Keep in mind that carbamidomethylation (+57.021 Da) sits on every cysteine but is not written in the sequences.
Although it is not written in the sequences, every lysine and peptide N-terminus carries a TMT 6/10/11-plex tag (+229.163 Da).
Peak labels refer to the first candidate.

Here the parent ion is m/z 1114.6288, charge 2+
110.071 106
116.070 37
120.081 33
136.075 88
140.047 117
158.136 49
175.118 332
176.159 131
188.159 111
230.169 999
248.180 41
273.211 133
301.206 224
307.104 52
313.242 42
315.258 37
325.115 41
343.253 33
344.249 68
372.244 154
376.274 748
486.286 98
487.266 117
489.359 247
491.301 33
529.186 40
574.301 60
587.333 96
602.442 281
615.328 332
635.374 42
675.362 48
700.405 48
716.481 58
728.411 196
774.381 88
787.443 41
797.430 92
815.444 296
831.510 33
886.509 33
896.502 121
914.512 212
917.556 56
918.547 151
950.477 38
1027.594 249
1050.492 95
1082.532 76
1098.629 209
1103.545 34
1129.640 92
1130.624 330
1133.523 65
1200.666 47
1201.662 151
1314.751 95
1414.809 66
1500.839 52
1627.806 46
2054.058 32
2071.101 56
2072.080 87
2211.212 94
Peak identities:
ion	m/z
y1	376.274
y2	489.359
y3	602.442
y4	716.481
y5	831.510
y6	918.547
y8	1130.624
y9	1201.662
y10	1314.751
y12	1500.839
b1	301.206
b2	372.244
b3	486.286
b4	615.328
b5	728.411
b6	815.444
b7	914.512
b8	1027.594
b9	1098.629
b6-H2O	797.430
b7-H2O	896.502
a1	273.211
a2	344.249
a4	587.333
a6	787.443
int(PDSN[+0.9840]N)	529.186
intact tag	230.169
Sequence: AANELSVLAPDSN[+0.9840]NLLK
Match probability: 0.90
Other possibilities: AANELSVLAPDSNN[+0.9840]LLK (0.05)
The fragments leave the site open.
Molecular formula: C92[13C]8H168N22[15N]2O32
Calculated monoisotopic mass: 2227.2466 Da
Precursor error: -1.6 ppm
Matched intensity: 69%
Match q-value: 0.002
Source protein: VWFA domain-containing protein (NEMVEDRAFT_v1g207953, A7S7E3)
Organism: Nematostella vectensis

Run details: Sampled organism(s): Nematostella vectensis. The sample: material: decellularized mesoglea (extracellular matrix). Proteolysis: trypsin. Note that the instrument was Q Exactive.